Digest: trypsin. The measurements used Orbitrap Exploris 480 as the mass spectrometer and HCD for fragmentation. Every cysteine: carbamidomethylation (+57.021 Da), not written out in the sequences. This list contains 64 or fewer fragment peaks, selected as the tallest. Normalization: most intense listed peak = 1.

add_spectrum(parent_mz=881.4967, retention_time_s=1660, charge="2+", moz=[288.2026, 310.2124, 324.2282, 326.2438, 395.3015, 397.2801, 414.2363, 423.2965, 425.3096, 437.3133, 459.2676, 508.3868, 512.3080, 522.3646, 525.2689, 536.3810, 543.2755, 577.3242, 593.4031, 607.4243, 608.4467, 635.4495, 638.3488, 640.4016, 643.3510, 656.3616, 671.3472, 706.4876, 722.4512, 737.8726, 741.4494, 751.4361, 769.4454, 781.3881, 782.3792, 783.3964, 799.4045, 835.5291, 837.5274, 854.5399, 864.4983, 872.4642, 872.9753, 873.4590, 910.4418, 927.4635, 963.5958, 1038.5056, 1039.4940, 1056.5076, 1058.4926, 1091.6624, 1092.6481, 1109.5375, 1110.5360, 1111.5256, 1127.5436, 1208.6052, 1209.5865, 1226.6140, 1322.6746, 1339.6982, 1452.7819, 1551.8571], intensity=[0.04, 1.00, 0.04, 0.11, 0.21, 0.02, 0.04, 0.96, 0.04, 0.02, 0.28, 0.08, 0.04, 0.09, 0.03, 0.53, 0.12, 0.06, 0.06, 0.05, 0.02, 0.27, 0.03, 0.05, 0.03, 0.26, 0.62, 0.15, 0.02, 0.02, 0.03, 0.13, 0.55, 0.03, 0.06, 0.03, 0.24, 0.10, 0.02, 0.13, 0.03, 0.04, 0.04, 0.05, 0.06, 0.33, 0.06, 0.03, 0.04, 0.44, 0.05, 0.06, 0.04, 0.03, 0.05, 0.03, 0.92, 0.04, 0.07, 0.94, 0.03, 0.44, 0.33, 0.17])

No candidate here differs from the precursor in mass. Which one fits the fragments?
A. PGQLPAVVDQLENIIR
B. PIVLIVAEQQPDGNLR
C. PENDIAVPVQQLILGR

The peptide is PIVLIVAEQQPDGNLR (B). The number of matched b and y ions is 1 for A, 18 for B and 0 for C.

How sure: 0.99
Ion assignments: 310.2124 [b3], 423.2965 [b4], 1226.6140 [y11], 1127.5436 [y10], 671.3472 [y6], 536.3810 [b5], 1056.5076 [y9], 1339.6982 [y12], 1452.7819 [y13], 927.4635 [y8], 459.2676 [y4], 635.4495 [b6], 799.4045 [y7], 395.3015 [a4], 1551.8571 [y14], 706.4876 [b7], 326.2438 [int IVL], 835.5291 [b8], 508.3868 [a5], 1209.5865 [y11-NH3], 963.5958 [b9], 910.4418 [y8-NH3], 782.3792 [y7-NH3], 425.3096 [int VLIV], 1208.6052 [y11-H2O], 288.2026 [y2], 1109.5375 [y10-H2O], 1038.5056 [y9-H2O], 781.3881 [y7-H2O], 1322.6746 [y12-NH3], 397.2801 [int LIVA]